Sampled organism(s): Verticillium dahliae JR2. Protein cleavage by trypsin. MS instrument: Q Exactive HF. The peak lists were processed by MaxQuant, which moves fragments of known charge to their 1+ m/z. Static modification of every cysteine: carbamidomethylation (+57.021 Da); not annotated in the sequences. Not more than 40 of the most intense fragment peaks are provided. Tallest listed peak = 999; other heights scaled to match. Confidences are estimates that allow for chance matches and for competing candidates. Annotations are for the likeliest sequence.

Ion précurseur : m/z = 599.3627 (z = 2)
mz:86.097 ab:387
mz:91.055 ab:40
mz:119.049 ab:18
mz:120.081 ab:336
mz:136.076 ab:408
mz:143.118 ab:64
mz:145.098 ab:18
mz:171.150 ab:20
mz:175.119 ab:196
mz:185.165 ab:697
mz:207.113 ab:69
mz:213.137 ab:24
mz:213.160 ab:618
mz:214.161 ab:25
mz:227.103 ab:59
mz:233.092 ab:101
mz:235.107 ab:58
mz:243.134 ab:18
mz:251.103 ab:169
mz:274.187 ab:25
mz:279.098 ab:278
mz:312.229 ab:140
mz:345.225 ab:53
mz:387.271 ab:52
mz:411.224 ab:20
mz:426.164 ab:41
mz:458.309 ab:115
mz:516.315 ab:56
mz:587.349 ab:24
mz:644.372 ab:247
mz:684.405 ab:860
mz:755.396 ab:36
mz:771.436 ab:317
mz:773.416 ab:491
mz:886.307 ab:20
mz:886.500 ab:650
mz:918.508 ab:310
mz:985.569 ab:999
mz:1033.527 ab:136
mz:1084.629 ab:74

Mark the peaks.
175.119	y1
274.187	y2
387.271	y3
516.315	y4
644.372	y5
773.416	y6
886.500	y7
985.569	y8
1084.629	y9
213.160	b2
312.229	b3
185.165	a2
243.134	int(LE)
86.097	immonium L/I

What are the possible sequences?
- IVVLEQELVR	0.99

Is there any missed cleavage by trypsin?
None.

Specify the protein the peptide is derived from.
Sphingolipid long chain base-responsive protein LSP1 (BJF96_g4324, A0A2J8EMD4), residues 167 to 176.